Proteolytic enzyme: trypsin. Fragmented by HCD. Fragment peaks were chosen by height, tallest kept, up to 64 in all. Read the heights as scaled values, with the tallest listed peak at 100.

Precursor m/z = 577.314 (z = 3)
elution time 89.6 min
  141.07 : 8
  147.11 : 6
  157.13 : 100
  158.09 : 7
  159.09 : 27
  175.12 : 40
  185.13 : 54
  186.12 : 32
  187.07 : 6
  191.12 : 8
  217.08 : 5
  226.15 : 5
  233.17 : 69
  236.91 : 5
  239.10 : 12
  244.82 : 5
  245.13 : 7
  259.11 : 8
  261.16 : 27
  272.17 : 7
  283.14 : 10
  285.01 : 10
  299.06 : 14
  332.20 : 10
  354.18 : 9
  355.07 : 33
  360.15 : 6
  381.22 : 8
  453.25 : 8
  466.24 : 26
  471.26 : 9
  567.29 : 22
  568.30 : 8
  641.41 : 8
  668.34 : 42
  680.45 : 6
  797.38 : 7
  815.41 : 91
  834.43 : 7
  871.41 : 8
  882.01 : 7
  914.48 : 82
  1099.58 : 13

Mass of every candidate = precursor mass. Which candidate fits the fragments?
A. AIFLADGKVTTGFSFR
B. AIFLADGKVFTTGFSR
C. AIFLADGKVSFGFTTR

AIFLADGKVFTTGFSR, labeled B.

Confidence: high
Fragment matches: 175.12 [y1+] | 466.24 [y4+] | 567.29 [y5+] | 668.34 [y6+] | 815.41 [y7+] | 914.48 [y8+] | 1099.58 [y10+] | 185.13 [b2+] | 332.20 [b3+] | 158.09 [y1-NH3+] | 245.13 [y2-NH3+] | 157.13 [a2+] | 186.12 [internal GK] | 187.07 [internal AD] | 233.17 [internal IF-CO] | 261.16 [internal IF]